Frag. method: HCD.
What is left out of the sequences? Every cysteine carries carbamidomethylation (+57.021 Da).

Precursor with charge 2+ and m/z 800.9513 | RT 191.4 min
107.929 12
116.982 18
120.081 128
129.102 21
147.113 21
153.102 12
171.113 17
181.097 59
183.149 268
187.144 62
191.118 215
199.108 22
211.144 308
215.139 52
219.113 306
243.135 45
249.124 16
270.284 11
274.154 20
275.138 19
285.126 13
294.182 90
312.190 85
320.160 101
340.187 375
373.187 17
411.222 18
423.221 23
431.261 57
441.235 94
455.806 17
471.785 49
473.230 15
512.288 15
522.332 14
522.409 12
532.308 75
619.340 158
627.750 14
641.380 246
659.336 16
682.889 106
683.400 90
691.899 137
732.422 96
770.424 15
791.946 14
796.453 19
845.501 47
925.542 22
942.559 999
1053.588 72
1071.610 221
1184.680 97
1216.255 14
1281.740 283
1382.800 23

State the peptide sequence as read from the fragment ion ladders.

A precursor at m/z 800.9513 with charge 2+ means a neutral mass of 1599.888 Da.

From the C-terminus, the y series, with water plus one proton (19.018) as its origin:
y1 147.113: +128.095 = K
y 431.261: +284.148 = a gap that may be Q + R (this step gives no order)
y 532.308: +101.047 = T
y 619.340: +87.032 = S
y 732.422: +113.082 = L/I
y 845.501: +113.079 = L/I
y 942.559: +97.058 = P
y 1071.610: +129.051 = E
y 1184.680: +113.070 = L/I
y 1281.740: +97.060 = P
y 1382.800: +101.060 = T
Going from the last y ion to the whole peptide (MH+): 218.10 = a gap that may be A + F (this step gives no order)

b-ion ladder, read starting at the N-terminus, from a single proton (1.007):
b2 219.113: +218.106 = a gap that may be A + F (this step gives no order)
b3 320.160: +101.047 = T
b 659.336: +339.176 = a gap that this step does not resolve

Result: <gap 218.106>TPLEPLLST<gap 284.148>K, incomplete where a mass is shown. Each L may be isoleucine.

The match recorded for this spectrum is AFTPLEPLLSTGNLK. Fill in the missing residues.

Gap 218.106 -> AF (218.106)
Gap 284.148 -> GNL (284.148)
The whole peptide comes to 1599.887 Da, against 1599.888 measured.

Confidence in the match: very strong
Ion assignments: 147.113: y1; 431.261: y4; 532.308: y5; 619.340: y6; 732.422: y7; 845.501: y8; 942.559: y9; 471.785: y9 2+; 1071.610: y10; 1184.680: y11; 1281.740: y12; 641.380: y12 2+; 1382.800: y13; 691.899: y13 2+; 219.113: b2; 320.160: b3; 659.336: b6; 129.102: y1-H2O; 925.542: y9-NH3; 1053.588: y10-H2O; 682.889: y13-H2O 2+; 512.288: b5-H2O; 191.118: a2; 791.946: precursor-H2O 2+; 171.113: internal TP-CO; 181.097: internal TP-H2O; 183.149: internal PL-CO; 199.108: internal TP; 211.144: internal PL; 215.139: internal LE-CO; 243.135: internal LE; 249.124: internal FT; 294.182: internal TPL-H2O; 312.190: internal TPL; 340.187: internal PLE; 441.235: internal TPLE; 120.081: immonium F